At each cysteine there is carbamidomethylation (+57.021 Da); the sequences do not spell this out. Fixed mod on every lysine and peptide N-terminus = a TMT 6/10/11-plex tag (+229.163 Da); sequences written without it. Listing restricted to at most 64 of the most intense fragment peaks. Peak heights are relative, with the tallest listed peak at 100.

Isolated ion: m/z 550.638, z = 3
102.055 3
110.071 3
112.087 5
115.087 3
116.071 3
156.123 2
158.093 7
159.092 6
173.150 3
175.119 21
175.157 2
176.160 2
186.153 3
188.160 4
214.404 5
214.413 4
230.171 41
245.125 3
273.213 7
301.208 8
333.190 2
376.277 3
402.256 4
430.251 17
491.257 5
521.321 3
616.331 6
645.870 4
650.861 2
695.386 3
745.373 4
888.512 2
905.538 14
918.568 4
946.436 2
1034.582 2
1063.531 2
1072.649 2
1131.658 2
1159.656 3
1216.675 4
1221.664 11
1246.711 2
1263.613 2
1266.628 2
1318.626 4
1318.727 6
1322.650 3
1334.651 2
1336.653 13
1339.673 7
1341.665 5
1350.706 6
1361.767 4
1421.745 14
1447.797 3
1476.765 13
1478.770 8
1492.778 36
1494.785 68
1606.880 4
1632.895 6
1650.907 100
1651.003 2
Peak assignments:
175.119,y1
333.190,y3
491.257,y5
905.538,y7
1034.582,y8
301.208,b1
430.251,b2
616.331,b3
745.373,b4
1159.656,b6
1216.675,b7
158.093,y1-NH3
245.125,y2-NH3
888.512,y7-NH3
273.213,a1
402.256,a2
1131.658,a6
102.055,imm E
112.087,imm R-NH3
159.092,imm W
230.171,intact tag
Sequence: AEWEGKGTASR
Conf.: almost certain, 99%
Runners-up: none
Calculated monoisotopic mass: 1648.8939 Da
Share of listed intensity explained: 31%
Cleavages seen: 8 of 10
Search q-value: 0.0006
From protein: WD repeat-containing protein 26 (WDR26, Q9H7D7)
Position in protein: 269-279
Taxon: Homo sapiens
Observed mass: 1648.892 Da

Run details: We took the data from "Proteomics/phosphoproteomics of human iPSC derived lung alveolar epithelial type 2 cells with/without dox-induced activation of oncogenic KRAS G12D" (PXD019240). Species of origin: Homo sapiens. The sample: strain: iPSC line with NKX2-1 GFP and SFTPC tdTomato reporters; material: iPSC-derived alveolar epithelial type 2 cells; genotype: doxycycline-inducible KRAS G12D in AAVS1; extract: whole proteome; tmt mix: doxycycline vs vehicle. The digest was prepared with trypsin. For these measurements the instrument was Q Exactive HF-X. The peak lists were processed by MaxQuant, which moves fragments of known charge to their 1+ m/z.